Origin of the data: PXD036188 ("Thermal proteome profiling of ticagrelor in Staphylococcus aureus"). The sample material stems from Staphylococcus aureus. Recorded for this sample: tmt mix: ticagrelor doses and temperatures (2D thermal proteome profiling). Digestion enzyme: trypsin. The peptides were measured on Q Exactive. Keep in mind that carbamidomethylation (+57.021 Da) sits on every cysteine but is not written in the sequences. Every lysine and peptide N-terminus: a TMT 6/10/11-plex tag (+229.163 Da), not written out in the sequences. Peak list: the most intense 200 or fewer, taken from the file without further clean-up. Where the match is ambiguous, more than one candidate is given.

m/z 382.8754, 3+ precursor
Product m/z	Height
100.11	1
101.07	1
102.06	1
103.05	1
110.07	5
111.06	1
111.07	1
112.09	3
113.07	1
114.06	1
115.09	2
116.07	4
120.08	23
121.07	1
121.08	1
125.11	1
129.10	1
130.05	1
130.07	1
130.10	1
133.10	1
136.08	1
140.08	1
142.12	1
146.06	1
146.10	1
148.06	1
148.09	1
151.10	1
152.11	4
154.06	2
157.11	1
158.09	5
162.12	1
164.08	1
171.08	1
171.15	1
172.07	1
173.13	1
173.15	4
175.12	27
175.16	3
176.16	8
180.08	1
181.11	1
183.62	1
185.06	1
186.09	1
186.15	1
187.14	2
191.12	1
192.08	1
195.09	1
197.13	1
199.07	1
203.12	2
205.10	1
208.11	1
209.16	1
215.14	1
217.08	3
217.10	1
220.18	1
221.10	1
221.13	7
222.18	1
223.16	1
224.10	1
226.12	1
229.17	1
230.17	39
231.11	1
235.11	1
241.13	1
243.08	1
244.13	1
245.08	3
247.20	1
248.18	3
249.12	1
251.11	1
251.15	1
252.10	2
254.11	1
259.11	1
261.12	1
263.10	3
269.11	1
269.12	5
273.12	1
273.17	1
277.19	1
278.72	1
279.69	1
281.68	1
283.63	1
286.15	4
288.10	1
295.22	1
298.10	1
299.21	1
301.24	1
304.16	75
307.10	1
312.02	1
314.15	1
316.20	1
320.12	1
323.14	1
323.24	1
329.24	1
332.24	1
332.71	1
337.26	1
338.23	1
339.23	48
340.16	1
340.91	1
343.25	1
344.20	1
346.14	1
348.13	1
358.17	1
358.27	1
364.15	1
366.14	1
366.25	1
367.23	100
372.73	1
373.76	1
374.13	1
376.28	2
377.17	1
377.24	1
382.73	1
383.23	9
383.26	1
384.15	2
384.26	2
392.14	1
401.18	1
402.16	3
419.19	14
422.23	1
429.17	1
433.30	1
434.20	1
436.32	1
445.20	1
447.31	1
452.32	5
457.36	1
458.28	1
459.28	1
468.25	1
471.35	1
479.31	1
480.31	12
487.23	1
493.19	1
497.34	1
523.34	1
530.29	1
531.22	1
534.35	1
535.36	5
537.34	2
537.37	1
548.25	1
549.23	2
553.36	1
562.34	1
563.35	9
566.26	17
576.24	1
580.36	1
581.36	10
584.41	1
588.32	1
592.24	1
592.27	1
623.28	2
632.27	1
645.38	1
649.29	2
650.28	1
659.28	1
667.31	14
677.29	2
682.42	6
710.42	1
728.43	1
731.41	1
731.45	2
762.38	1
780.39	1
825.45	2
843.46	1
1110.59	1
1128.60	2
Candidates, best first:
- HLTFDER - 99%
PTMs: only the fixed ones | Theoretical neutral mass: 1145.6032 Da | Precursor error: +1.0 ppm | Matched intensity: 78% | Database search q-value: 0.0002 | Taxon: Staphylococcus aureus | Precursor neutral mass: 1145.604 Da | Order taken from the database: none
Peaks accounted for:
* 102.06 = E immonium
* 110.07 = H immonium
* 112.09 = R-NH3 immonium
* 120.08 = F immonium
* 121.08 = F immonium M+1
* 157.11 = y1-H2O
* 158.09 = y1-NH3
* 175.12 = y1
* 187.14 = internal LT-CO
* 197.13 = internal LT-H2O
* 215.14 = internal LT
* 217.08 = internal DE-CO
* 221.13 = internal TF-CO
* 230.17 = cleaved tag
* 231.11 = internal TF-H2O
* 235.11 = internal FD-CO
* 245.08 = internal DE
* 249.12 = internal TF
* 263.10 = internal FD
* 283.63 = y4^2
* 286.15 = y2-H2O
* 304.16 = y2
* 339.23 = a1
* 346.14 = internal TFD-H2O
* 364.15 = internal TFD
* 367.23 = b1
* 374.13 = internal FDE-H2O
* 392.14 = internal FDE
* 401.18 = y3-H2O
* 402.16 = y3-NH3
* 419.19 = y3
* 422.23 = b5^2
* 452.32 = a2
* 480.31 = b2
* 493.19 = internal TFDE
* 548.25 = y4-H2O
* 549.23 = y4-NH3
* 553.36 = a3
* 563.35 = b3-H2O
* 566.26 = y4
* 581.36 = b3
* 649.29 = y5-H2O
* 650.28 = y5-NH3
* 667.31 = y5
* 710.42 = b4-H2O
* 728.43 = b4
* 762.38 = y6-H2O
* 780.39 = y6
* 825.45 = b5-H2O
* 843.46 = b5